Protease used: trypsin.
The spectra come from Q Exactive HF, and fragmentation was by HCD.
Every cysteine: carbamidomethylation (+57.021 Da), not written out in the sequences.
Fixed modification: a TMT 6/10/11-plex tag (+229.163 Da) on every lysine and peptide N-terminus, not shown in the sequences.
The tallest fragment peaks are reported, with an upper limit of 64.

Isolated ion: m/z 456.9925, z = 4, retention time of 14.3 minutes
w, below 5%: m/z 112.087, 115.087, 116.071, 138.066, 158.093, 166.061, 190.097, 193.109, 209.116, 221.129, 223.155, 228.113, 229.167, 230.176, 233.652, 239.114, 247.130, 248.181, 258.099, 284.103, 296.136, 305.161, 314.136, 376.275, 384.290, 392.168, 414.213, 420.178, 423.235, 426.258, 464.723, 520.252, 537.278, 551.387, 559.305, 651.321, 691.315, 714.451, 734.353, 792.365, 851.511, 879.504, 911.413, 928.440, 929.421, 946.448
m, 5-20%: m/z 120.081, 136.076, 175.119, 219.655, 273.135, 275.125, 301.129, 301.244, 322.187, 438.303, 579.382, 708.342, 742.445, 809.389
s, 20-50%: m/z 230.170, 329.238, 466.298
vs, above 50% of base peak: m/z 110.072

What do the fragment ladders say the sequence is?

Precursor m/z = 456.9925, charge = 4+, neutral mass = 1823.941 Da.

y ions, from the C-terminus, starting at water plus a proton (19.018):
y1 175.119: +156.101 = R
y2 322.187: +147.068 = F
y3 423.235: +101.048 = T
y4 537.278: +114.043 = N
y5 651.321: +114.043 = N
y6 708.342: +57.021 = G
y7 809.389: +101.047 = T
y8 946.448: +137.059 = H
Intact peptide (MH+) less the final y ion: 878.50 = unidentified residues

Beginning at a proton (1.007), read the b ions from the N-terminus:
b1 329.238: +328.231 = V with the terminal +229.16
b2 466.298: +137.060 = H
b3 579.382: +113.084 = L/I
b4 742.445: +163.063 = Y
b5 879.504: +137.059 = H

The peptide that matches is VHIYHHTGNNTFR, with a calculated mass of 1823.938 Da. Note that the steps do not separate L from I.

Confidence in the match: confident
Peak identities: imm H at 110.07, imm R-NH3 at 112.09, imm F at 120.08, imm Y at 136.08, y1-NH3 at 158.09, y1 at 175.12, tag ion at 230.17, b2^2 at 233.65, internal HT at 239.11, internal HH-CO at 247.13, internal YH-CO at 273.14, internal HH at 275.13, internal HTG at 296.14, internal YH at 301.13, a1 at 301.24, y2-NH3 at 305.16, y2 at 322.19, b1 at 329.24, internal HIY at 414.21, y3 at 423.24, a2 at 438.30, y8-H2O^2 at 464.72, b2 at 466.30, y4-NH3 at 520.25, y4 at 537.28, a3 at 551.39, b7^2 at 559.31, b3 at 579.38, y5 at 651.32, y6-NH3 at 691.32, y6 at 708.34, a4 at 714.45, b4 at 742.45, y7-NH3 at 792.37, y7 at 809.39, a5 at 851.51, b5 at 879.50, y8-H2O at 928.44, y8-NH3 at 929.42, y8 at 946.45